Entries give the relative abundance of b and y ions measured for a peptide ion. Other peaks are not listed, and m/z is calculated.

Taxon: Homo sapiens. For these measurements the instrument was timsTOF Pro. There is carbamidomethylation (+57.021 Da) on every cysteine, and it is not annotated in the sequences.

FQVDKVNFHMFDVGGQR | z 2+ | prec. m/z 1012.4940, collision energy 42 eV
276.134: 100 b2
375.203: 29 b3
417.220: 76 y4
516.289: 69 y5
618.325: 52 b5
631.316: 69 y6
717.393: 42 b6
778.384: 25 y7
831.436: 11 b7
909.425: 47 y8
978.504: 24 b8
1046.484: 14 y9
1115.563: 43 b9
1193.552: 52 y10
1307.595: 58 y11
1393.672: 11 b11
1406.663: 31 y12

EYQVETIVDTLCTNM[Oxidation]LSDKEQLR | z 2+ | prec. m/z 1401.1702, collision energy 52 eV
416.262: 26 y3
649.283: 27 b5
673.399: 63 y5
750.330: 100 b6
788.426: 11 y6
863.415: 49 b7
1249.620: 47 y10
1510.699: 51 y12

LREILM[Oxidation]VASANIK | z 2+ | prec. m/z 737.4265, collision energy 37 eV
260.197: 61 y2
374.240: 59 y3
399.235: 100 b3
445.277: 73 y4
512.319: 27 b4
532.309: 40 y5
603.346: 38 y6
625.403: 100 b5
772.439: 80 b6
871.507: 58 b7
942.544: 37 b8
1075.618: 34 y10
1100.613: 43 b10
1214.656: 25 b11
1327.740: 20 b12

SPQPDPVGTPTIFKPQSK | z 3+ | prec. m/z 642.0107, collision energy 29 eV
294.179: 50 y5++
313.151: 83 b3
367.713: 57 y6++
424.255: 65 y7++
459.256: 98 y4
474.779: 29 y8++
523.306: 81 y9++
525.230: 68 b5
573.830: 72 y10++
587.351: 61 y5
602.340: 60 y11++
622.283: 25 b6
700.401: 100 y13++
721.352: 24 b7
733.388: 38 b14++
734.420: 33 y6
757.914: 71 y14++
778.373: 46 b8
806.441: 71 y15++
847.504: 30 y7
870.470: 43 y16++
879.421: 42 b9
889.460: 32 b17++
948.551: 76 y8
1045.604: 42 y9
1077.521: 8 b11
1203.673: 24 y11

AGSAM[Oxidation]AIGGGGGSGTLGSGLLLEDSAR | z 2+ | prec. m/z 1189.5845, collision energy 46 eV
333.188: 56 y3
434.170: 11 b5
448.215: 63 y4
505.208: 71 b6
577.258: 53 y5
618.292: 58 b7
675.313: 100 b8
732.334: 36 b9
789.356: 60 b10
803.426: 49 y7
846.377: 24 b11
916.510: 46 y8
973.531: 16 y9
990.431: 17 b13
1047.452: 64 b14
1060.563: 11 y10
1117.585: 26 y11
1261.584: 11 b16
1318.606: 40 b17
1405.638: 37 b18

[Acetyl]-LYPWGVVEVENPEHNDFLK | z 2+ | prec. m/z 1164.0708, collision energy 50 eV
260.197: 64 y2
319.165: 59 b2
416.218: 72 b3
522.292: 100 y4
602.297: 62 b4
636.335: 30 y5
659.319: 49 b5
758.387: 41 b6
773.394: 7 y6
857.456: 26 b7
902.437: 37 y7
999.489: 16 y8
1085.567: 69 b9
1113.532: 34 y9
1214.609: 9 b10
1341.643: 10 y11
1470.686: 40 y12
1569.754: 8 y13

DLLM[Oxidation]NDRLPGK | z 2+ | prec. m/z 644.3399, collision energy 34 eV
229.118: 71 b2
301.187: 44 y3
342.202: 80 b3
414.271: 66 y4
489.238: 100 b4
570.372: 59 y5
685.399: 75 y6
718.308: 10 b6
799.442: 40 y7
874.409: 24 b7
946.477: 41 y8
987.493: 39 b8
1059.562: 10 y9
1141.567: 21 b10

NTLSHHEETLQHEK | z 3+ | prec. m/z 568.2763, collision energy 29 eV
413.214: 50 y3
507.249: 100 y8++
541.273: 78 y4
575.778: 52 y9++
645.807: 76 b11++
690.332: 40 b6
744.365: 55 y12++
794.889: 22 y13++

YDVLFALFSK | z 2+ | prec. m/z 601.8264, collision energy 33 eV
234.145: 53 y2
279.098: 99 b2
378.166: 86 b3
381.213: 74 y3
491.250: 65 b4
494.297: 84 y4
565.334: 87 y5
712.403: 100 y6
825.487: 67 y7
924.555: 96 y8
1039.582: 37 y9

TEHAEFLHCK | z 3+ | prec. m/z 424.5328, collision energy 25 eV
279.147: 69 y4++
307.143: 48 y2
352.681: 36 y5++
368.156: 42 b3
439.194: 32 b4
444.202: 100 y3
452.721: 52 y7++
483.227: 33 b8++
521.250: 48 y8++
557.286: 28 y4
568.236: 55 b5
704.355: 13 y5
715.305: 31 b6
833.397: 34 y6
904.435: 16 y7

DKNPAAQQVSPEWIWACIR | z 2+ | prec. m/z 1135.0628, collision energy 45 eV
358.172: 56 b3
455.225: 43 b4
597.299: 44 b6
705.350: 57 y5
725.358: 18 b7
853.416: 25 b8
952.485: 36 b9
1004.513: 41 y7
1039.517: 12 b10
1136.569: 100 b11